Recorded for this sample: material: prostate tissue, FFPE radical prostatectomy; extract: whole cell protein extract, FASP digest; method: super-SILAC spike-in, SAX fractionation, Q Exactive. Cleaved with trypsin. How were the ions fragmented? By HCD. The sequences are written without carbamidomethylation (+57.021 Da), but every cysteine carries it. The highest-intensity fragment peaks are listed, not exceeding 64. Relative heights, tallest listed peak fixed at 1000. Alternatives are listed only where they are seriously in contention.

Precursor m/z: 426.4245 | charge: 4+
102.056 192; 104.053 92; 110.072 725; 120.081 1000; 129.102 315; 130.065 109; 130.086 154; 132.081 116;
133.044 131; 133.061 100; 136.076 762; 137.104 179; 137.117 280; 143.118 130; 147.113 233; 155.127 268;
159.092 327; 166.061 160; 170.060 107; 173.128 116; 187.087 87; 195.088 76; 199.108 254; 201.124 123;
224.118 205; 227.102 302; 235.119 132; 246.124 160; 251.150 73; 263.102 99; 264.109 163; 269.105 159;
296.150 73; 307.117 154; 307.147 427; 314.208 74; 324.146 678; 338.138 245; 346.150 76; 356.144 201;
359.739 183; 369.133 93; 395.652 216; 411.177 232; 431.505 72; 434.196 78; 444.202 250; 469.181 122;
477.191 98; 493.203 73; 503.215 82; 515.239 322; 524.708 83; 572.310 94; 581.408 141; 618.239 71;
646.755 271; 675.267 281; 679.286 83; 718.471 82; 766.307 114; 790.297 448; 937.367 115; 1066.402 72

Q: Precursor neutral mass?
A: Multiplying (m/z − 1.00728) by 4 gives a neutral mass of 1701.669 Da.

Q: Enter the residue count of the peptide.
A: The peptide is 13 residues long.

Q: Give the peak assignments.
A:
102.056	imm. E
110.072	imm. H
120.081	imm. F
129.102	y1-H2O
130.086	y1-NH3
133.044	imm. C(cam)
147.113	y1
159.092	imm. W
199.108	internal PE-CO
227.102	internal PE
235.119	internal HP
246.124	a2
263.102	internal FN(+0.98)
296.150	internal WH-CO
307.147	y2
324.146	internal WH
338.138	y5^2+
356.144	y8^3+
369.133	internal CAH
395.652	y6^2+
411.177	b3
431.505	y10^3+
444.202	y3
469.181	y7^2+
477.191	y11^3+
493.203	internal HPEE
503.215	internal PEEF
515.239	y4
524.708	y8-H2O^2+
618.239	internal PEEFN(+0.98)
646.755	y10^2+
675.267	y5
766.307	b6
790.297	y6
937.367	y7
1066.402	y8

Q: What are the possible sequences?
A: SWHPEEFN(+0.98)CAHCK
Confidence: near certain

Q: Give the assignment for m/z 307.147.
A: Peak at m/z 307.147, assigned y2: the last 2 residues (CK), charge 1+.

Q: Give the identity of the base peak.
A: m/z 120.081 is identified as imm. F, representing the immonium ion of phenylalanine.

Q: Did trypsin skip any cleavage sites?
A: No missed sites.